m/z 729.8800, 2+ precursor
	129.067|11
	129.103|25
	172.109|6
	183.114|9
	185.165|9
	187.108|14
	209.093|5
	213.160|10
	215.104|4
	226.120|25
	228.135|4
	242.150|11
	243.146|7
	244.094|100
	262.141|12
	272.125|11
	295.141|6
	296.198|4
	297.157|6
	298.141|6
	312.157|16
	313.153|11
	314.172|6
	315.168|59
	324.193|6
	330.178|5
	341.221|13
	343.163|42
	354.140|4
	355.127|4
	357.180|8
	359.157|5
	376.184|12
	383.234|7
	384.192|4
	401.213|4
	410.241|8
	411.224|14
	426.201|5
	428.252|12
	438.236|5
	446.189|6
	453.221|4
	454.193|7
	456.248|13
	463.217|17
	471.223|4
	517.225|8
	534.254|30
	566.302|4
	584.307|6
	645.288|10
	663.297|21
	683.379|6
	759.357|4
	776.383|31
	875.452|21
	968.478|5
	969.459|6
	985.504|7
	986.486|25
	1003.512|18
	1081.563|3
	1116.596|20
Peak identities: b2 (129.067) | internal VI-CO (185.165) | internal DV-CO (187.108) | internal VI (213.160) | internal DV (215.104) | internal QV (228.135) | internal IQ (242.150) | internal NK (243.146) | b3 (244.094) | y2 (262.141) | internal GDV (272.125) | internal LEA (314.172) | a4 (315.168) | internal SNK (330.178) | internal VIQ (341.221) | b4 (343.163) | y3-NH3 (359.157) | y3 (376.184) | a5 (428.252) | b5-H2O (438.236) | y4-NH3 (446.189) | b5 (456.248) | y4 (463.217) | y5-NH3 (517.225) | y5 (534.254) | b6-H2O (566.302) | b6 (584.307) | y6-H2O (645.288) | y6 (663.297) | b7 (683.379) | y7-NH3 (759.357) | y7 (776.383) | y8 (875.452) | y9-H2O (985.504) | y9-NH3 (986.486) | y9 (1003.512) | y10 (1116.596)
Best match: AGDVIQVLEASNKD (prob. 99%)
PTMs: none | Elemental formula: C61H103N17O24 | Monoisotopic mass: 1457.7362 Da | Error: +6.3 ppm | Bond coverage: 11 of 13 | Source protein: Spermatogenesis-associated protein 13 (SPATA13, Q96N96) | Residues: 170-183 | Species: Homo sapiens | Neutral mass: 1457.745 Da

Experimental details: Sampled organism(s): Homo sapiens. Spectra were acquired by HCD fragmentation.